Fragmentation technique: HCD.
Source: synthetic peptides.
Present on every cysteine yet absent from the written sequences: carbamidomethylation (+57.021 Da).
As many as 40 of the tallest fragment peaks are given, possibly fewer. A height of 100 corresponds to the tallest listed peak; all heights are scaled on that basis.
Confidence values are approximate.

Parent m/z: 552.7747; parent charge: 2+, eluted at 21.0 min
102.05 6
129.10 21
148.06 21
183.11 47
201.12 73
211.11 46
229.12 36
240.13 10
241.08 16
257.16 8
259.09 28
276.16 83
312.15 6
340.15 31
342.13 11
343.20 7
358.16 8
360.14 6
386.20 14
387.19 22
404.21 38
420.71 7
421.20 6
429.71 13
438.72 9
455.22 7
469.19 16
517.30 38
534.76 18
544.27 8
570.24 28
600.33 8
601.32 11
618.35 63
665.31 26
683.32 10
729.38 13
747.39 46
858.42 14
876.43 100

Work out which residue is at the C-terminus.
Glutamate, i.e. E.

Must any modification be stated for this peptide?
No, none to report.

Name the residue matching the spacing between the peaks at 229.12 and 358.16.
The gap comes to 129.04. The residue that fits is glutamate (E), residue mass 129.04.

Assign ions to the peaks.
148.06 y1 +E
276.16 y2 +K
404.21 y3 +Q
517.30 y4 +L
618.35 y5 +T
747.39 y6 +E
876.43 y7 +E
438.72 y7++
229.12 b2 +EV
358.16 b3 +E
386.20 y3-H2O
387.19 y3-NH3
600.33 y5-H2O
601.32 y5-NH3
729.38 y6-H2O
858.42 y7-H2O
429.71 y7-H2O++
211.11 b2-H2O
340.15 b3-H2O
469.19 b4-H2O
570.24 b5-H2O
683.32 b6-H2O
102.05 a1
201.12 a2
241.08 internal EE-H2O
257.16 internal QK
259.09 internal EE
342.13 internal EET-H2O
343.20 internal TLQ
360.14 internal EET

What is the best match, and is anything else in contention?
EVEETLQKE
Probability correct: 99%

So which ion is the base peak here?
m/z: 876.43 | Ion: y7 | Description: the last 7 residues (EETLQKE), charge 1+

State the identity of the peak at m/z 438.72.
m/z: 438.72 | Ion: y7++ | Description: the last 7 residues (EETLQKE), charge 2+

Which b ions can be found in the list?
b2 and b3.

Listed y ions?
y1, y2, y3, y4, y5, y6 and y7.